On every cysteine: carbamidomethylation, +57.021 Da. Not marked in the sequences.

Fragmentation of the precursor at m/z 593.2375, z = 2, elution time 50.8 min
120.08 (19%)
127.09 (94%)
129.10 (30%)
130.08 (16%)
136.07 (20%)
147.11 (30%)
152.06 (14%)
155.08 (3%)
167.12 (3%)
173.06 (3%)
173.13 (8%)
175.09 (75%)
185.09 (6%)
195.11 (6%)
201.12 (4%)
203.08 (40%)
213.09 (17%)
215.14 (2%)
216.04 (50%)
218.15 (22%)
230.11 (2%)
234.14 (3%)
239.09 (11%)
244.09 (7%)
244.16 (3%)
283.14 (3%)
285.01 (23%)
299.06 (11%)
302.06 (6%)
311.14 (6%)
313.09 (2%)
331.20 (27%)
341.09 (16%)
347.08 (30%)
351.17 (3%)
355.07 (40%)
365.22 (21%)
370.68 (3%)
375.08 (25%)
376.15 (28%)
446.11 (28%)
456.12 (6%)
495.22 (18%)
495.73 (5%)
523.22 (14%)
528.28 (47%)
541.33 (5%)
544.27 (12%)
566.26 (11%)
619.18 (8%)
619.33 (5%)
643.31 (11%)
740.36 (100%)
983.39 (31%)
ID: AMY(ph)PDYFAK (prob. 0.99)
PTMs: phosphorylation on Y3 | Monoisotopic mass: 1184.4613 Da | Intensity explained: 66% | Bonds covered: 7 of 8 | Source protein: NADH dehydrogenase [ubiquinone] 1 beta subcomplex subunit 9 (NDUFB9, Q9Y6M9) | Organism: Homo sapiens | Neutral mass: 1184.460 Da | Stretches of unproven order: A1-M2
Peak labels: y1 = 147.11, y2 = 218.15, y3 = 365.22, y4 = 528.28, y5 = 643.31, y6 = 740.36, y6 2+ = 370.68, y7 = 983.39, b2 = 203.08, b3 = 446.11, y1-H2O = 129.10, y1-NH3 = 130.08, y2-NH3 = 201.12, a2 = 175.09, internal PD-CO = 185.09, internal PD = 213.09, internal YF-CO = 283.14, internal YF = 311.14, internal Y(ph)P-CO = 313.09, internal Y(ph)P = 341.09, internal MY(ph)-CO = 347.08, internal MY(ph) = 375.08, internal PDY = 376.15, internal PDYF = 523.22, internal Y(ph)PDY = 619.18, F immonium = 120.08, Y(ph) immonium = 216.04

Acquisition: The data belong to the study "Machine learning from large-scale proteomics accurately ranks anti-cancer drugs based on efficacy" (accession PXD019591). The sample material stems from Homo sapiens. Proteins were cut into peptides with trypsin. Mass spectrometer: Q Exactive Plus.